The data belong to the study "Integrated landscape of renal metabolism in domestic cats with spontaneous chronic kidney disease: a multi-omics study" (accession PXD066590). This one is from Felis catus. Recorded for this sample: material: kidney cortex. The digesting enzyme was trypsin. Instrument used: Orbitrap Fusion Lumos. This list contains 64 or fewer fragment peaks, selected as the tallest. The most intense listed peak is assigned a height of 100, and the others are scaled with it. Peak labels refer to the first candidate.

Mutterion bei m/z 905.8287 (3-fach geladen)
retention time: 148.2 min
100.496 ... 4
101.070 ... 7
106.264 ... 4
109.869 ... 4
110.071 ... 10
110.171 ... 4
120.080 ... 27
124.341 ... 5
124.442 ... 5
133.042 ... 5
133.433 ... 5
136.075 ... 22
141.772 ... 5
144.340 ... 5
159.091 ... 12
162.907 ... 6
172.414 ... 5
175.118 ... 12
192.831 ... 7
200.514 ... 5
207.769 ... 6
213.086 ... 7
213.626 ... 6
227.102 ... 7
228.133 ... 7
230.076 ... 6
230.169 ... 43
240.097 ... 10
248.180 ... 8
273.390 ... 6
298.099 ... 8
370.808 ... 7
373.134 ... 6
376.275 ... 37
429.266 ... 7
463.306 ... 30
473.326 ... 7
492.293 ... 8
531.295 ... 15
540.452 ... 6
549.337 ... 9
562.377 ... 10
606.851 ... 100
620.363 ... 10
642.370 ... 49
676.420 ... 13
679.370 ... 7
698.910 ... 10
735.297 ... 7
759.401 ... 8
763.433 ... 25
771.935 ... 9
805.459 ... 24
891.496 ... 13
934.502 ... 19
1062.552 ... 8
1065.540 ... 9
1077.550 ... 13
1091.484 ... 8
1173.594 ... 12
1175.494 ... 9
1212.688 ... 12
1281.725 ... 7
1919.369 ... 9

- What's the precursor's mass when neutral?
  By the relation M = (m/z − 1.00728) × 3, M is 2714.464 Da.

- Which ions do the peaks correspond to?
  - y1+, 376.28
- y2+, 463.31
- y3+, 562.38
- y4+, 676.42
- y5+, 805.46
- y6+, 934.50
- y7+, 1062.55
- b8++, 549.34
- b9+, 1212.69
- b9++, 606.85
- b10++, 642.37
- b11++, 698.91
- b12++, 763.43
- b14++, 891.50
- b17++, 1077.55
- y8-NH3+, 1173.59
- internal EEN, 373.13
- immonium Q, 101.07
- intact tag, 230.17

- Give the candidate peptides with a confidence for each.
  (+229.16)-RTPMGIVLDALEQQEENVSK(+229.16) - high